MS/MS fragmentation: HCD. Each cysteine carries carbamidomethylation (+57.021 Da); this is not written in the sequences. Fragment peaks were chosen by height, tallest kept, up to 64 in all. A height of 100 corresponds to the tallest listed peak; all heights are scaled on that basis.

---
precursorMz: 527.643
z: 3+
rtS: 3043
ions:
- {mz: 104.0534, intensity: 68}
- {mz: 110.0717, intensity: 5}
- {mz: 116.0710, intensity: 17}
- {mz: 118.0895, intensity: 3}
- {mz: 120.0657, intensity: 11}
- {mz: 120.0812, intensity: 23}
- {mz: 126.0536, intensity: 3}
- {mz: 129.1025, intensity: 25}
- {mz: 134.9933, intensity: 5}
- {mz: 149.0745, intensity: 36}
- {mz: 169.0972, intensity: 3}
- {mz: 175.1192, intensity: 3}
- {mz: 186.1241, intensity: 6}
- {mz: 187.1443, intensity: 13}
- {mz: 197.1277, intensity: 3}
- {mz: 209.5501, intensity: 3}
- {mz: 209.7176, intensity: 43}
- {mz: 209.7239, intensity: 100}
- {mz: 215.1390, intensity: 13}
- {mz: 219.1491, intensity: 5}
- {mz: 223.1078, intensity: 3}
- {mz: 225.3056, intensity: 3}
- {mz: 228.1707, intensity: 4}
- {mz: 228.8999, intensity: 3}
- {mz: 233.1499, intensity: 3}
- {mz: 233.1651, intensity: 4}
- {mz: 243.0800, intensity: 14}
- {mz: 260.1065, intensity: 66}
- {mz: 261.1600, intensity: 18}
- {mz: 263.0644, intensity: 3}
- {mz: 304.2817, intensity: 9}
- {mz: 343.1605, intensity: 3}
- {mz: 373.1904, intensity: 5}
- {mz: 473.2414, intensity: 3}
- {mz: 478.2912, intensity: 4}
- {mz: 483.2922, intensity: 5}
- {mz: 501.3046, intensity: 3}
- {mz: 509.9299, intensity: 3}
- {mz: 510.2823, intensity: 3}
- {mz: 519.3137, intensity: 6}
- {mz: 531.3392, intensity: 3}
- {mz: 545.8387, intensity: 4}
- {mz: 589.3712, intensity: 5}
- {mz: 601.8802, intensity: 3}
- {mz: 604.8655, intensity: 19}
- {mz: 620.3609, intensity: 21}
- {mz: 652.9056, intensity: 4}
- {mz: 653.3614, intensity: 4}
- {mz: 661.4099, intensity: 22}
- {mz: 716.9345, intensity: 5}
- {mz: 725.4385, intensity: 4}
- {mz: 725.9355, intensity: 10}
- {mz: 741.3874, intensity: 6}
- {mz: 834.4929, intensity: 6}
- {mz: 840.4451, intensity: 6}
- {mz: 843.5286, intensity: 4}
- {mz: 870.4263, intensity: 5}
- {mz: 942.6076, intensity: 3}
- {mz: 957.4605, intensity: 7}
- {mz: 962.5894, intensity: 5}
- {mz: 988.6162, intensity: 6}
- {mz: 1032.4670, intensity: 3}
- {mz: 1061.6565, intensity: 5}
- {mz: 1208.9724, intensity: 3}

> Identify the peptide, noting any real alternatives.
MQIFVKTLTGKTIT
Confidence: 99%

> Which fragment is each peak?
  120.0657 y1
  233.1499 y2
  519.3137 y5
  620.3609 y6
  834.4929 y8
  962.5894 y9
  1061.6565 y10
  604.8655 y11(2+)
  661.4099 y12(2+)
  725.4385 y13(2+)
  260.1065 b2
  373.1904 b3
  215.1390 y2-H2O
  501.3046 y5-H2O
  243.0800 b2-NH3
  186.1241 internal GK
  228.1707 internal VK
  233.1651 internal IF-CO
  261.1600 internal IF
  104.0534 M immonium
  120.0812 F immonium

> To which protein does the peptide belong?
Ubiquitin-ribosomal protein eL40 fusion protein (UBA52, P62987), residues 1 to 14; it is shared, with other genes numbering 3.

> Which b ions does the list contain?
b2 and b3.

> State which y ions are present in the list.
y1, y2, y5, y6, y8, y9, y10, y11, y12 and y13.